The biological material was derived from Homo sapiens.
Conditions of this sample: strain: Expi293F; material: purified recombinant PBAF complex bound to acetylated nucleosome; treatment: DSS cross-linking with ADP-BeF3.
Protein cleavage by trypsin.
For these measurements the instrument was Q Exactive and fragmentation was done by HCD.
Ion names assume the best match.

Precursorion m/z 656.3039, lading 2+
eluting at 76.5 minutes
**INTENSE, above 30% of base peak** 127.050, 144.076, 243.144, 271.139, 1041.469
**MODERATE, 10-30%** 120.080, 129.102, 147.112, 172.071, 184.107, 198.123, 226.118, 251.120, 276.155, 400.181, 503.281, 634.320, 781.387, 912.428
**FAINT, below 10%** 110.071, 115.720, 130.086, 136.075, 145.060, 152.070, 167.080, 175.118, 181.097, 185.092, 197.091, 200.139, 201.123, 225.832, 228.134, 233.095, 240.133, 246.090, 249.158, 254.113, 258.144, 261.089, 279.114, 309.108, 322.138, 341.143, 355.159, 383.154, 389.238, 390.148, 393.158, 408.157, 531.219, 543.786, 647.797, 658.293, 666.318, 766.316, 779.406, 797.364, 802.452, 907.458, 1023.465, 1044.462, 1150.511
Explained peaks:
* 147.112 = y1
* 276.155 = y2
* 389.238 = y3
* 503.281 = y4
* 634.320 = y5
* 781.387 = y6
* 912.428 = y7
* 1041.469 = y8
* 172.071 = b1
* 271.139 = b2
* 400.181 = b3
* 531.219 = b4
* 129.102 = y1-H2O
* 130.086 = y1-NH3
* 258.144 = y2-H2O
* 1023.465 = y8-H2O
* 254.113 = b2-NH3
* 383.154 = b3-NH3
* 144.076 = a1
* 243.144 = a2
* 647.797 = prec-NH3 2+
* 200.139 = internal NI-CO
* 228.134 = internal NI
* 233.095 = internal EM-CO
* 246.090 = internal MN
* 251.120 = internal MF-CO
* 261.089 = internal EM
* 279.114 = internal MF
* 390.148 = internal EMF-H2O
* 393.158 = internal FMN
* 408.157 = internal EMF
* 120.080 = F immonium
Peptide candidates:
1. (cam)-NVEMFMNIEK (prob. 0.80)
Neutral mass: 1310.593 Da